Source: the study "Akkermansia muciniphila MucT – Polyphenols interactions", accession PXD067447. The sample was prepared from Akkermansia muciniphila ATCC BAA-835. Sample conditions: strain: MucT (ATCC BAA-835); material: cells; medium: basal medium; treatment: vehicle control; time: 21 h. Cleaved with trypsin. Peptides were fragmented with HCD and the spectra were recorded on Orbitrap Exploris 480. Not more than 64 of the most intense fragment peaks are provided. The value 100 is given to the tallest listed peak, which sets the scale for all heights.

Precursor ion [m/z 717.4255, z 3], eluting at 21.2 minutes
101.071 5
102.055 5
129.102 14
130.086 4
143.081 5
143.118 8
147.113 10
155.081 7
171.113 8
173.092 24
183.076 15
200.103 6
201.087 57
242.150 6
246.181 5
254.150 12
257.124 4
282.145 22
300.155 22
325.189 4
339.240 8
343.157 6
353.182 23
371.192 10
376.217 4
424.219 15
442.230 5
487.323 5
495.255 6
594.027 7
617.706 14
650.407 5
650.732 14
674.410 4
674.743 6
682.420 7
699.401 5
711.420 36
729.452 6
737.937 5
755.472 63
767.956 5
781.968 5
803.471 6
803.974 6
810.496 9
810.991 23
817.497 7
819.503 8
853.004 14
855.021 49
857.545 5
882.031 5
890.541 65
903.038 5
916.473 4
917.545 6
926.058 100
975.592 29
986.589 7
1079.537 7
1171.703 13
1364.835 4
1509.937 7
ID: EAVAAAQPLKGKEKLEQLVK, 99%
Bond coverage: 16 of 19
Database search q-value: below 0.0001
Neutral mass: 2149.255 Da
Residues whose order the peaks leave open: P8-L9, G11-K12, Q17-L18
Fragment annotation:
101.071 5 imm. Q
102.055 5 a_1
129.102 14 y_1-H2O
130.086 4 y_1-NH3
143.081 5 int. AA
143.118 8 int. AV-CO
147.113 10 y_1
155.081 7 ?
171.113 8 int. AV
173.092 24 a_2
183.076 15 b_2-H2O
200.103 6 int. AQ
201.087 57 b_2
242.150 6 int. QL
246.181 5 y_2
254.150 12 ?
257.124 4 ?
282.145 22 b_3-H2O
300.155 22 b_3
325.189 4 ?
339.240 8 int. PLK
343.157 6 ?
353.182 23 b_4-H2O
371.192 10 b_4
376.217 4 ?
424.219 15 b_5-H2O
442.230 5 b_5
487.323 5 y_4
495.255 6 b_6-H2O
594.027 7 ?
617.706 14 y_17+++
650.407 5 y_11++
650.732 14 y_18+++
674.410 4 y_19+++
674.743 6 y_19+++ isotope
682.420 7 ?
699.401 5 ?
711.420 36 ?
729.452 6 y_6
737.937 5 ?
755.472 63 y_13++
767.956 5 b_15++
781.968 5 ?
803.471 6 ?
803.974 6 ?
810.496 9 y_14-H2O++
810.991 23 y_14-NH3++
817.497 7 ?
819.503 8 y_14++
853.004 14 ?
855.021 49 y_15++
857.545 5 y_7
882.031 5 y_16-NH3++
890.541 65 y_16++
903.038 5 ?
916.473 4 ?
917.545 6 y_17-NH3++
926.058 100 y_17++
975.592 29 y_18++
986.589 7 y_8
1079.537 7 ?
1171.703 13 y_10
1364.835 4 ?
1509.937 7 y_13